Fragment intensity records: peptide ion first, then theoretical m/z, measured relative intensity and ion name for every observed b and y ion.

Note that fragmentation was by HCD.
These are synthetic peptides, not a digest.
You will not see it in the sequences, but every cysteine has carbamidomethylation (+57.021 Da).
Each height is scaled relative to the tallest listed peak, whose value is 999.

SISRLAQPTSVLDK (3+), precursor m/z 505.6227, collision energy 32
peak 147.113 I=170 <y1>
peak 201.123 I=260 <b2>
peak 262.140 I=250 <y2>
peak 288.155 I=20 <b3>
peak 314.692 I=20 <b6²⁺>
peak 375.224 I=290 <y3>
peak 378.722 I=10 <b7²⁺>
peak 380.216 I=340 <y7²⁺>
peak 444.257 I=110 <b4>
peak 474.292 I=100 <y4>
peak 557.341 I=150 <b5>
peak 561.324 I=320 <y5>
peak 628.378 I=579 <b6>
peak 657.872 I=999 <y12²⁺>
peak 662.372 I=240 <y6>
peak 756.436 I=599 <b7>
peak 759.425 I=999 <y7>
peak 887.483 I=20 <y8>

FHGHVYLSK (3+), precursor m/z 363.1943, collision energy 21
peak 147.113 I=140 <y1>
peak 234.145 I=290 <y2>
peak 240.111 I=210 <b4²⁺>
peak 255.650 I=40 <y4²⁺>
peak 285.135 I=260 <b2>
peak 289.645 I=110 <b5²⁺>
peak 305.184 I=140 <y5²⁺>
peak 342.156 I=40 <b3>
peak 347.229 I=300 <y3>
peak 371.177 I=220 <b6²⁺>
peak 373.713 I=30 <y6²⁺>
peak 402.224 I=659 <y7²⁺>
peak 427.719 I=150 <b7²⁺>
peak 470.754 I=999 <y8²⁺>
peak 479.215 I=529 <b4>
peak 510.292 I=519 <y4>
peak 578.283 I=160 <b5>
peak 609.361 I=150 <y5>
peak 741.347 I=80 <b6>
peak 746.420 I=30 <y6>
peak 803.441 I=40 <y7>
peak 854.431 I=10 <b7>

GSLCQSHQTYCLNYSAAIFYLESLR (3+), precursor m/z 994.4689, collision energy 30
peak 175.119 I=180 <y1>
peak 258.145 I=20 <b3>
peak 288.203 I=30 <y2>
peak 375.235 I=170 <y3>
peak 418.175 I=20 <b4>
peak 504.278 I=190 <y4>
peak 581.751 I=60 <b10²⁺>
peak 617.362 I=200 <y5>
peak 661.766 I=60 <b11²⁺>
peak 718.308 I=30 <b12²⁺>
peak 770.325 I=30 <b7>
peak 775.330 I=70 <b13²⁺>
peak 780.425 I=460 <y6>
peak 856.861 I=140 <b14²⁺>
peak 898.384 I=100 <b8>
peak 900.377 I=60 <b15²⁺>
peak 927.493 I=999 <y7>
peak 999.431 I=150 <b9>
peak 1040.578 I=480 <y8>
peak 1111.615 I=490 <y9>
peak 1162.495 I=140 <b10>
peak 1182.652 I=380 <y10>
peak 1269.684 I=519 <y11>
peak 1322.525 I=100 <b11>
peak 1432.747 I=120 <y12>
peak 1435.609 I=40 <b12>
peak 1546.790 I=70 <y13>

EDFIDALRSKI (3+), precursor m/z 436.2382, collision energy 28
peak 132.102 I=60 <y1>
peak 245.077 I=40 <b2>
peak 308.711 I=20 <y5²⁺>
peak 344.229 I=210 <y6²⁺>
peak 347.229 I=10 <y3>
peak 401.743 I=999 <y7²⁺>
peak 458.285 I=559 <y8²⁺>
peak 503.330 I=40 <y4>
peak 531.819 I=220 <y9²⁺>
peak 589.332 I=50 <y10²⁺>
peak 616.414 I=60 <y5>
peak 687.451 I=90 <y6>
peak 802.478 I=270 <y7>
peak 915.562 I=20 <y8>

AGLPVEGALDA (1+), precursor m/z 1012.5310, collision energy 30
peak 242.150 I=180 <b3>
peak 318.166 I=150 <y3>
peak 339.203 I=250 <b4>
peak 438.271 I=280 <b5>
peak 567.314 I=859 <b6>
peak 575.267 I=250 <y6>
peak 624.335 I=190 <b7>
peak 695.372 I=779 <b8>
peak 771.388 I=999 <y8>
peak 808.456 I=150 <b9>

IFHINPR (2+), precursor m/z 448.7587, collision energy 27
peak 175.119 I=20 <y1>
peak 261.160 I=40 <b2>
peak 272.172 I=50 <y2>
peak 318.682 I=999 <y5²⁺>
peak 386.215 I=140 <y3>
peak 392.217 I=400 <y6²⁺>
peak 398.219 I=160 <b3>
peak 499.299 I=380 <y4>
peak 511.303 I=10 <b4>
peak 636.358 I=440 <y5>
peak 783.426 I=80 <y6>

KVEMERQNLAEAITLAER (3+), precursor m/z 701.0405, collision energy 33
peak 175.119 I=602 <y1>
peak 228.171 I=103 <b2>
peak 304.162 I=44 <y2>
peak 357.213 I=73 <b3>
peak 375.199 I=147 <y3>
peak 387.202 I=15 <b6²⁺>
peak 451.232 I=29 <b7²⁺>
peak 488.283 I=132 <y4>
peak 508.253 I=147 <b8²⁺>
peak 564.795 I=162 <b9²⁺>
peak 589.330 I=529 <y5>
peak 600.314 I=147 <b10²⁺>
peak 617.296 I=15 <b5>
peak 664.835 I=176 <b11²⁺>
peak 700.354 I=338 <b12²⁺>
peak 702.414 I=264 <y6>
peak 742.913 I=103 <y13²⁺>
peak 756.896 I=29 <b13²⁺>
peak 773.452 I=352 <y7>
peak 807.434 I=88 <y14²⁺>
peak 863.961 I=15 <b15²⁺>
peak 872.954 I=323 <y15²⁺>
peak 902.494 I=308 <y8>
peak 937.475 I=999 <y16²⁺>
peak 973.531 I=264 <y9>
peak 987.010 I=646 <y17²⁺>
peak 1015.499 I=29 <b8>
peak 1086.615 I=29 <y10>
peak 1328.717 I=29 <y12>
peak 1399.700 I=15 <b12>

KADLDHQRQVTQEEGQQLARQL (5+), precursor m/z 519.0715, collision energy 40
peak 132.102 I=100 <y1>
peak 200.139 I=30 <b2>
peak 260.160 I=40 <y2>
peak 300.695 I=10 <y5²⁺>
peak 315.166 I=70 <b3>
peak 340.672 I=20 <b6²⁺>
peak 364.856 I=20 <b9³⁺>
peak 397.879 I=30 <b10³⁺>
peak 416.262 I=160 <y3>
peak 428.250 I=30 <b4>
peak 431.562 I=80 <b11³⁺>
peak 474.248 I=70 <b12³⁺>
peak 482.752 I=70 <b8²⁺>
peak 487.299 I=999 <y4>
peak 517.262 I=80 <b13³⁺>
peak 543.277 I=110 <b5>
peak 546.781 I=120 <b9²⁺>
peak 560.276 I=40 <b14³⁺>
peak 579.283 I=30 <b15³⁺>
peak 595.318 I=70 <y15³⁺>
peak 596.315 I=190 <b10²⁺>
peak 600.383 I=519 <y5>
peak 646.839 I=220 <b11²⁺>
peak 680.336 I=50 <b6>
peak 702.351 I=110 <b18³⁺>
peak 710.868 I=230 <b12²⁺>
peak 728.441 I=130 <y6>
peak 750.394 I=10 <y13²⁺>
peak 775.390 I=190 <b13²⁺>
peak 808.395 I=10 <b7>
peak 839.911 I=60 <b14²⁺>
peak 868.422 I=40 <b15²⁺>
peak 932.451 I=10 <b16²⁺>
peak 964.496 I=20 <b8>

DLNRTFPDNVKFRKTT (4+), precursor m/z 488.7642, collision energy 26
peak 229.118 I=50 <b2>
peak 300.659 I=40 <b5²⁺>
peak 374.193 I=30 <b6²⁺>
peak 402.559 I=220 <y10³⁺>
peak 497.296 I=50 <y8²⁺>
peak 499.262 I=20 <b4>
peak 537.298 I=30 <y13³⁺>
peak 554.809 I=50 <y9²⁺>
peak 575.313 I=619 <y14³⁺>
peak 600.310 I=140 <b5>
peak 603.336 I=999 <y10²⁺>
peak 613.008 I=30 <y15³⁺>
peak 652.378 I=20 <y5>
peak 676.870 I=30 <y11²⁺>
peak 747.378 I=50 <b6>
peak 780.473 I=20 <y6>

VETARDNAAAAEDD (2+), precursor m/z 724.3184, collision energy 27
peak 134.045 I=250 <y1>
peak 229.118 I=210 <b2>
peak 249.072 I=719 <y2>
peak 330.166 I=30 <b3>
peak 378.114 I=320 <y3>
peak 429.209 I=120 <b8²⁺>
peak 449.151 I=330 <y4>
peak 464.728 I=330 <b9²⁺>
peak 500.246 I=569 <b10²⁺>
peak 520.189 I=230 <y5>
peak 535.765 I=270 <b11²⁺>
peak 557.304 I=60 <b5>
peak 600.286 I=160 <b12²⁺>
peak 610.263 I=20 <y12²⁺>
peak 657.800 I=110 <b13²⁺>
peak 662.263 I=20 <y7>
peak 672.331 I=30 <b6>
peak 786.374 I=80 <b7>
peak 857.411 I=310 <b8>
peak 928.448 I=759 <b9>
peak 999.485 I=999 <b10>
peak 1047.434 I=30 <y10>
peak 1070.522 I=729 <b11>
peak 1118.471 I=30 <y11>
peak 1199.565 I=300 <b12>
peak 1219.519 I=130 <y12>

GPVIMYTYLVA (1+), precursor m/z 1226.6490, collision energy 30
peak 155.081 I=290 <b2>
peak 254.150 I=999 <b3>
peak 367.234 I=739 <b4>
peak 498.274 I=599 <b5>
peak 661.338 I=480 <b6>
peak 762.385 I=240 <b7>
peak 925.449 I=290 <b8>

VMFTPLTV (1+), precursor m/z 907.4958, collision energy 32
peak 219.134 I=340 <y2>
peak 231.116 I=430 <b2>
peak 332.218 I=60 <y3>
peak 378.185 I=230 <b3>
peak 429.271 I=999 <y4>
peak 479.232 I=180 <b4>
peak 530.318 I=160 <y5>
peak 576.285 I=50 <b5>
peak 689.369 I=30 <b6>
peak 790.417 I=30 <b7>